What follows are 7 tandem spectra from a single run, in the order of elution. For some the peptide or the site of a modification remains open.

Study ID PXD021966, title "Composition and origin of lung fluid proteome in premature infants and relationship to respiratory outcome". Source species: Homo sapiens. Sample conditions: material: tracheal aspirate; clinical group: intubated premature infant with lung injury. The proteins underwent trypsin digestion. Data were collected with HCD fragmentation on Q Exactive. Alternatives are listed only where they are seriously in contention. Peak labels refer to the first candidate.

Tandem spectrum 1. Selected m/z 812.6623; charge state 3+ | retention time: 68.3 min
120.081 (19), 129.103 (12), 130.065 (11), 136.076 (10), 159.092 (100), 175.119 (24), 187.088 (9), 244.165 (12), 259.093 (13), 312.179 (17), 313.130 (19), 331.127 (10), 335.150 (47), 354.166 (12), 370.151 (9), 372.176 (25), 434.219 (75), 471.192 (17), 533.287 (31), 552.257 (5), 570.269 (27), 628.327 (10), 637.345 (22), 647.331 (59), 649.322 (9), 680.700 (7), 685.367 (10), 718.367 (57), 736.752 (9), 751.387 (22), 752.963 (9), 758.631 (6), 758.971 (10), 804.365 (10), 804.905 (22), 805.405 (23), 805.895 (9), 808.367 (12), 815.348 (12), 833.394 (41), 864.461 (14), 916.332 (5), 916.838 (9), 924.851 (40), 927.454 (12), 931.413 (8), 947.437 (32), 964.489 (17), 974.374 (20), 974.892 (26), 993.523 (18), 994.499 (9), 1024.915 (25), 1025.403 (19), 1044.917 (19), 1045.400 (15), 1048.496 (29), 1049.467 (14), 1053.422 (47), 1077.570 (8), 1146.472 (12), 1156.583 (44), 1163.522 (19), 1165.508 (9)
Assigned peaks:
159.092  Imm-W
434.219  y3
647.331  y5
718.367  y6
335.150  y2
1053.422  y18++
833.394  y7
924.851  y15++
947.437  y8
533.287  y4
1048.496  y9
570.269  b6-H2O
1024.915  y17++
175.119  y1
313.130  b3-H2O
1163.522  y10
331.127  int(DTN)
370.151  b4-H2O
916.838  y15-NH3++ iso1
916.332  y15-NH3++
Match: GSWGTVC[Carbamidomethyl]DDSWDTNDANVVC[Carbamidomethyl]R with a sodium ion in place of a proton (+21.982 Da); the site is not settled
Conf.: very likely
Other possibilities: n/a

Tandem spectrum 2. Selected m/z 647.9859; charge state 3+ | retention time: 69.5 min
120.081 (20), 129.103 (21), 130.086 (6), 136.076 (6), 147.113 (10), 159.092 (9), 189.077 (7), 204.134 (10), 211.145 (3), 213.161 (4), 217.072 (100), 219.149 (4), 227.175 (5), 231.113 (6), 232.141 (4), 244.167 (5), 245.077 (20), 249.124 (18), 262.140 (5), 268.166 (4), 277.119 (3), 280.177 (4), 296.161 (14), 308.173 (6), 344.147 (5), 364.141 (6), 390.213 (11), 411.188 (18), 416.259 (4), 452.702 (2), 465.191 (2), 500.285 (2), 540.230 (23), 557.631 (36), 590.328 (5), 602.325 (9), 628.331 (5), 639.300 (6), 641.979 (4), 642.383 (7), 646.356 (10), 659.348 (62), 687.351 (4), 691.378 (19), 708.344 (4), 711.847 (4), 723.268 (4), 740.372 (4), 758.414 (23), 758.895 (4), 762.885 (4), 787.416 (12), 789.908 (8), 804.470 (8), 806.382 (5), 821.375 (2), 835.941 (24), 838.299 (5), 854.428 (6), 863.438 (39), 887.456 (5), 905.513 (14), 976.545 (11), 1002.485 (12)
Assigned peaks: none
Match: not identified

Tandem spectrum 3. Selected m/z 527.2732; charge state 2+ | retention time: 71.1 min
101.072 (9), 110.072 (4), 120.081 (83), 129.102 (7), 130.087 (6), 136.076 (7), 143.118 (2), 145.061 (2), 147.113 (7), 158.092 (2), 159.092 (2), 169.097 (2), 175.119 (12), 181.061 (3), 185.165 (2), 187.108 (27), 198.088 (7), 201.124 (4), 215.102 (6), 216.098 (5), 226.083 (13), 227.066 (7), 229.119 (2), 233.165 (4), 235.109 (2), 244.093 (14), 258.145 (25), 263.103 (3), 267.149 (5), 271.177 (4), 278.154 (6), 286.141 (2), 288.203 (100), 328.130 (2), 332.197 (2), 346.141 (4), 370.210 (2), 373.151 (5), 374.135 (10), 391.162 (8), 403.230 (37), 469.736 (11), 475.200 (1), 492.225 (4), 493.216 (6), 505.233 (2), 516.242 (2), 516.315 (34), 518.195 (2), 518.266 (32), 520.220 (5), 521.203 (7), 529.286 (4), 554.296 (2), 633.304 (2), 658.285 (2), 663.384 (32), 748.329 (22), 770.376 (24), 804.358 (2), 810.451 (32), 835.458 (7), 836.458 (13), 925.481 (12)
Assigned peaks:
288.203  y2
120.081  Imm-F
403.230  y3
516.315  y4
810.451  y6
518.266  precursor-H2O++
663.384  y5
748.329  b6-H2O
244.093  b2
226.083  b2-H2O
925.481  y7
175.119  y1
374.135  b3-NH3
101.072  a1
391.162  b3
521.203  b4-NH3
227.066  b2-NH3
520.220  b4-H2O
373.151  b3-H2O
216.098  a2
201.124  int(ID-CO)
271.177  y2-NH3
263.103  int(DF)
158.092  y1-NH3
332.197  y5++
229.119  int(ID)
633.304  b5-H2O
235.109  int(DF-CO)
Match: QDFFIDLR
Conf.: near certain
Other possibilities: n/a

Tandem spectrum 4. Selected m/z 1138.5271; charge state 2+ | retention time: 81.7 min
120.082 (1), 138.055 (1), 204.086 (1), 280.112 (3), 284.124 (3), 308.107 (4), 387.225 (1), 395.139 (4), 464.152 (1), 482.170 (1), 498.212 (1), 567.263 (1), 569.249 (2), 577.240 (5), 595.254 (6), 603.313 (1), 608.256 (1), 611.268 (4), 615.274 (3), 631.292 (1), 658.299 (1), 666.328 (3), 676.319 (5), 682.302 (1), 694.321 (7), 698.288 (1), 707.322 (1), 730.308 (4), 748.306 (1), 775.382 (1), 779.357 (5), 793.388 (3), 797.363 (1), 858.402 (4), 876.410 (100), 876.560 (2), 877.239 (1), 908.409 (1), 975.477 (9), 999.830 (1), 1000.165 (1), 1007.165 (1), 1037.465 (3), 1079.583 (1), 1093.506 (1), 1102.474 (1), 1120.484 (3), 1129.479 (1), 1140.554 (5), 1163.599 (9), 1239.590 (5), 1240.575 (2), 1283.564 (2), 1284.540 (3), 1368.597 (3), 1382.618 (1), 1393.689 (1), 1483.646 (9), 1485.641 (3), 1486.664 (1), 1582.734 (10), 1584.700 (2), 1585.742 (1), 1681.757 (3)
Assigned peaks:
876.410  y8
1582.734  y14
975.477  y9
1483.646  y13
694.321  b6
595.254  b5
779.357  y7
1239.590  y11
577.240  b5-H2O
676.319  b6-H2O
308.107  b2
611.268  y5
858.402  y8-H2O
395.139  b3
793.388  b7
280.112  a2
1037.465  b9
615.274  int(PPAFSD)
666.328  a6
1283.564  b11-H2O
387.225  int(SSLV)
567.263  a5
682.302  y6
1382.618  b12-H2O
120.082  Imm-F
908.409  b8
482.170  b4
775.382  b7-H2O
Match: C[Carbamidomethyl]FSSLVVDETYVPPAFSDDK
Conf.: near certain
Other possibilities: n/a

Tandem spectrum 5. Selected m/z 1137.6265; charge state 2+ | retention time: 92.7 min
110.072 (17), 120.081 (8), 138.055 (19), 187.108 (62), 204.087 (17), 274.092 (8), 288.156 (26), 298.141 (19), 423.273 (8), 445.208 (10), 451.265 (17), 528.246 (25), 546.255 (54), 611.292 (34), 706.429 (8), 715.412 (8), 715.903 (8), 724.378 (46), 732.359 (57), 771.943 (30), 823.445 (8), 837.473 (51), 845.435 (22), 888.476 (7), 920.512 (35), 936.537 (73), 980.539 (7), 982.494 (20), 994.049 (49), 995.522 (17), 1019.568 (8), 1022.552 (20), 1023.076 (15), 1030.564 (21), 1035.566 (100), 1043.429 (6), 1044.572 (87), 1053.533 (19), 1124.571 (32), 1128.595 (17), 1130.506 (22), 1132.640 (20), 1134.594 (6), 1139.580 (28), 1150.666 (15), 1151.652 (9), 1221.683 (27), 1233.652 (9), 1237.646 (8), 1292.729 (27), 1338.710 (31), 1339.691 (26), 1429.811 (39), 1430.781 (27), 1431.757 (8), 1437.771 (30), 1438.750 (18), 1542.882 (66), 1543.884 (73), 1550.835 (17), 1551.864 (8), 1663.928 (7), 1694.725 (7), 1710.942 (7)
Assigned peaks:
1035.566  b19-H2O++
1044.572  b19++
1543.884  b14 iso1
936.537  b8
1542.882  b14
187.108  y2
732.359  y7
546.255  y5-H2O
837.473  b7
994.049  b18++
724.378  b6
1429.811  b13
920.512  b17++
611.292  b5
1124.571  y11
1338.710  y13
771.943  b14++
1437.771  y14
1292.729  b12
1221.683  b11
288.156  y3
845.435  y8
982.494  y9
1132.640  b10-H2O
1053.533  y10
298.141  int(PAE)
110.072  Imm-H
451.265  b4
1128.595  precursor-H2O++
1550.835  y15
1150.666  b10
445.208  int(PAEF)
1237.646  y12
423.273  a4
715.412  b13++
1019.568  b9-H2O
120.081  Imm-F
1710.942  b16
1663.928  y16
Match: LLSHC[Carbamidomethyl]LLVTLAAHLPAEFTPA
Conf.: near certain
Other possibilities: n/a

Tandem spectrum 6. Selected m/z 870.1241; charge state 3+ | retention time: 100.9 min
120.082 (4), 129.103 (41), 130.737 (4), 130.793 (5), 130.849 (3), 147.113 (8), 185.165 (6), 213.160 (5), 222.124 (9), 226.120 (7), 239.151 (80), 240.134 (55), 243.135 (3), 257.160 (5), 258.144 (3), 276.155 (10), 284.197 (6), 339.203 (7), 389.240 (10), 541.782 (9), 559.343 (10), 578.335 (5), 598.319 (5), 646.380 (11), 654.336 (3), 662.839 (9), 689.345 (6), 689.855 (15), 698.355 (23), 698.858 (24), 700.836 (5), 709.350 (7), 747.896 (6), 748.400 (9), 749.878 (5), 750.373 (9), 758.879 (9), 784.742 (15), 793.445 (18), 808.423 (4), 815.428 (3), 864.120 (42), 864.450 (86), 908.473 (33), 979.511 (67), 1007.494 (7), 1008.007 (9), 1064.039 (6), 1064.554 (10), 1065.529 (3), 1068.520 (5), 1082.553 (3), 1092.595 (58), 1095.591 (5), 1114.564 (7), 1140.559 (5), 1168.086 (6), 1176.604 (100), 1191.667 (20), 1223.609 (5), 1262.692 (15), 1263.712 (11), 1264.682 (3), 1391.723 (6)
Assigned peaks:
1176.604  y21++
864.450  precursor-NH3+++
239.151  b2-H2O
979.511  y9
1092.595  y10
240.134  b2-NH3
864.120  precursor-H2O+++
129.103  y1-H2O
908.473  y8
698.858  y13-NH3++
698.355  y13-H2O++
1191.667  y11
793.445  y7
784.742  y21+++
1262.692  y12
646.380  y6
389.240  y3
276.155  y2
559.343  y5
1064.554  b9-H2O
750.373  b13-NH3++
758.879  b13++
541.782  b9++
147.113  y1
339.203  int(PQI)
709.350  b12++
1007.494  y18++
226.120  int(PQ)
284.197  int(AVI)
185.165  int(VI-CO)
1064.039  y19++
1168.086  y21-NH3++
213.160  int(VI)
700.836  b12-NH3++
749.878  b13-H2O++
578.335  b5-NH3
257.160  b2
598.319  b10++
120.082  Imm-F
808.423  b7-NH3
258.144  y2-H2O
815.428  b14++
1065.529  b9-NH3
243.135  int(LE)
1082.553  b9
Match: QKPQITEEQLEAVIADFSGLLEK with a sodium ion in place of a proton (+21.982 Da) (unlocalised)
Conf.: very likely
Other possibilities: n/a

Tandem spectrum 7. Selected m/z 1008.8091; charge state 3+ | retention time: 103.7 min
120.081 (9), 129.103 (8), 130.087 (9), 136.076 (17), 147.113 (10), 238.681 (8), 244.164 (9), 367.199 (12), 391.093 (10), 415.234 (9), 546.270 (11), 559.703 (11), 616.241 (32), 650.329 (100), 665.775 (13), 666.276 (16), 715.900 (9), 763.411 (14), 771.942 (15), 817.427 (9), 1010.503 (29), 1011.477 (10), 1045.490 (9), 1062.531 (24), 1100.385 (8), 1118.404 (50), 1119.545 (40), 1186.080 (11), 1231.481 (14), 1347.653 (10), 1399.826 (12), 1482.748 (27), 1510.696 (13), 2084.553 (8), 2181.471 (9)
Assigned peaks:
650.329  y5
1118.404  b10
1119.545  y9
136.076  Imm-Y
763.411  y6
1231.481  b11
367.199  y3
391.093  b3
147.113  y1
130.087  y1-NH3
1100.385  b10-H2O
129.103  y1-H2O
Match: C[Carbamidomethyl]DDPETEEAALVAIDYINQNLPWGYK
Conf.: very likely
Other possibilities: n/a